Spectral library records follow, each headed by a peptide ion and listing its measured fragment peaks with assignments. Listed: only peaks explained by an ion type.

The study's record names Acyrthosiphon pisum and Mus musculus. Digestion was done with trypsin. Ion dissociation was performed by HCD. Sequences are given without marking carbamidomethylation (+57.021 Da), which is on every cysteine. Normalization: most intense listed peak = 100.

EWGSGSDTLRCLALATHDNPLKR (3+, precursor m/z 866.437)
110.071 25 Imm-H
159.092 15 Imm-W
175.119 33 y1
288.134 34 a2
298.119 19 b2-H2O
440.243 15 y7^2
490.767 8 y8^2
513.351 15 y4
610.367 7 y5-NH3
627.394 50 y5
742.421 32 y6
823.420 6 y22^3
860.431 9 p-H2O^3
879.480 24 y7
940.021 21 y16^2
980.528 25 y8
997.535 6 y17^2
1041.050 7 y18^2
1051.565 25 y9
1069.561 23 y19^2
1113.077 21 y20^2
1132.583 12 y21-H2O^2
1133.079 19 y21-NH3^2
1141.588 100 y21^2
1164.649 13 y10
1231.516 6 b11-H2O
1235.689 9 y11
1415.638 9 b13-H2O
Confidence: 99%